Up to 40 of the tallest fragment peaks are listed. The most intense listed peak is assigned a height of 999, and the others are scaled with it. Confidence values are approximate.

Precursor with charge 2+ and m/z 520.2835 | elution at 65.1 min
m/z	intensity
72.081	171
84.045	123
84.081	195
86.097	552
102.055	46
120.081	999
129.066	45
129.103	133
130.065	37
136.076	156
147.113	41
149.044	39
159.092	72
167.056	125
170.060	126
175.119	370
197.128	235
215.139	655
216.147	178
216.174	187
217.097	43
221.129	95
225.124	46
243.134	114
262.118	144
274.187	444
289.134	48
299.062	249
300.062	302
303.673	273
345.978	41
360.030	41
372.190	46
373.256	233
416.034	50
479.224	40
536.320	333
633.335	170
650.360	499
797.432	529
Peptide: ELFNYVVR (99%)
Calculated monoisotopic mass: 1038.5498 Da
Intensity explained: 68%
Cleavages seen: 6 of 7
Taxon: Streptococcus mutans
Observed mass: 1038.552 Da
Order not fixed by the main ion series: E1-L2
Assigned peaks: {"175.119": "y1", "274.187": "y2", "373.256": "y3", "536.320": "y4", "650.360": "y5", "797.432": "y6", "243.134": "b2", "633.335": "y5-NH3", "225.124": "b2-H2O", "372.190": "b3-H2O", "102.055": "a1", "215.139": "a2", "262.118": "internal FN", "72.081": "Imm-V", "84.045": "Imm-E-H2O", "86.097": "Imm-L/I", "120.081": "Imm-F", "136.076": "Imm-Y"}

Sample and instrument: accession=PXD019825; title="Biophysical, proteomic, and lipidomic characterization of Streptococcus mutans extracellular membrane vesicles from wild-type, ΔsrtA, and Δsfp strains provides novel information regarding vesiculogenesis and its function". Source species: Streptococcus mutans serotype C. Sample details: material: cytoplasmic membrane; medium: Terleckyj defined medium; genotype: wild type. The protease used was trypsin. MS used: Q Exactive HF.